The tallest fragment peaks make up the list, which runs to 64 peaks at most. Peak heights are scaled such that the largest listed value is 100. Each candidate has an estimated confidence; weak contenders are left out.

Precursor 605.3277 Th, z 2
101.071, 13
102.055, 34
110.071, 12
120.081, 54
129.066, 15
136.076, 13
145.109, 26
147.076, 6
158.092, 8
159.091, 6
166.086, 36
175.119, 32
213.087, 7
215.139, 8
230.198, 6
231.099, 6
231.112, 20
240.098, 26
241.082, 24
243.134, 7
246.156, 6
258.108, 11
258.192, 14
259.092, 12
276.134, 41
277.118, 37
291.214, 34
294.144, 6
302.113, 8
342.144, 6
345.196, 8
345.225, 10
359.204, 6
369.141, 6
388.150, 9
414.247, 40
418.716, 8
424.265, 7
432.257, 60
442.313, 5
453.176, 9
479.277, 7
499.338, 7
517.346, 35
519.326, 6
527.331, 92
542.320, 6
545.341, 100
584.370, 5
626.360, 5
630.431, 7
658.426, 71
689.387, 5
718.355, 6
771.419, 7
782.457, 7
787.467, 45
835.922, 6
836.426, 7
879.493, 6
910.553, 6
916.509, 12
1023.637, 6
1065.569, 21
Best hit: [iTRAQ4plex]-ISSLLEEQF - 99%
Formula: C52[13C]3H88N11[15N]O18
Precursor error: -0.2 ppm
Bond coverage: 8 of 8
Protein: Small ribosomal subunit protein eS8 (Rps8, P62242)
Protein's organism: Mus musculus
Measured neutral mass: 1208.641 Da
Order taken from the database: none
Interpreted peaks:
imm. Q 101.071
imm. E 102.055
imm. F 120.081
tag ion 145.109
y(1) 166.086
internal LE-28 215.139
a(1) 230.198
internal EE-28 231.099
internal EQ-18 240.098
internal EE-18 241.082
internal LE 243.134
internal EQ 258.108
b(1) 258.192
internal EE 259.092
y(2)-18 276.134
y(2)-17 277.118
y(2) 294.144
b(2) 345.225
b(3)-18 414.247
b(3) 432.257
a(4) 517.346
b(4)-18 527.331
b(4) 545.341
a(5) 630.431
b(5) 658.426
b(6) 787.467
b(7) 916.509

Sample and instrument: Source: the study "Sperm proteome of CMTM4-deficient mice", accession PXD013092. Sample organism: Mus musculus. Experimental condition: material: sperm; itraq mix: Cmtm4 knockout and wild type. enzyme=trypsin. Tandem mass spectra were obtained on Q Exactive.